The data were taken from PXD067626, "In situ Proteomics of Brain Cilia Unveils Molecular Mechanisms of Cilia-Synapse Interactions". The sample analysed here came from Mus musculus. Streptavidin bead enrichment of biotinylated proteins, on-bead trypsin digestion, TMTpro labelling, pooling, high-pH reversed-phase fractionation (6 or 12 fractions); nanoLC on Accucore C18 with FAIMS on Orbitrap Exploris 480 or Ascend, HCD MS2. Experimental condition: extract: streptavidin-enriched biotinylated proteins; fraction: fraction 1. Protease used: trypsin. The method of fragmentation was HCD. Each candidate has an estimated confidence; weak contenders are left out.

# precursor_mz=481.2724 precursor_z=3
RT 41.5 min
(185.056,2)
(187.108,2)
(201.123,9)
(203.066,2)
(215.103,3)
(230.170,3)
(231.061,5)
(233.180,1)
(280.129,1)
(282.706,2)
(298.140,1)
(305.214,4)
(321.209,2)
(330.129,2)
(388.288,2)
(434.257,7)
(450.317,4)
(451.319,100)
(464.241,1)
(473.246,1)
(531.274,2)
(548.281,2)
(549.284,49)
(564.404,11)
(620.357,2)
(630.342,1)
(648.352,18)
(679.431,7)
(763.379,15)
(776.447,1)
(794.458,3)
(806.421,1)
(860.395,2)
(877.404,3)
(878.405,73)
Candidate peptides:
1. [TMTpro]-EDVDDIK[TMTpro], firm, 99%
Mods: a TMTpro tag on the N-terminus and a TMTpro tag on K7
Formula: C50[13C]14H106N10[15N]4O22
Monoisotopic mass: 1440.7957 Da
Bonds covered: 6 of 6
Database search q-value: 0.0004
Protein's organism: Mus musculus
Precursor neutral mass: 1440.795 Da
Residues whose order the peaks leave open: none
Fragment assignments: 451.319 -> y1, 878.405 -> b5, 549.284 -> b2, 648.352 -> b3, 763.379 -> b4, 564.404 -> y2, 434.257 -> b1, 679.431 -> y3, 231.061 -> internal DD, 305.214 -> cleaved tag, 794.458 -> y4, 215.103 -> internal DV, 282.706 -> y2(2+), 860.395 -> b5-H2O, 620.357 -> a3, 203.066 -> internal DD-CO, 531.274 -> b2-H2O, 330.129 -> internal DVD, 187.108 -> internal DV-CO, 776.447 -> y4-H2O, 630.342 -> b3-H2O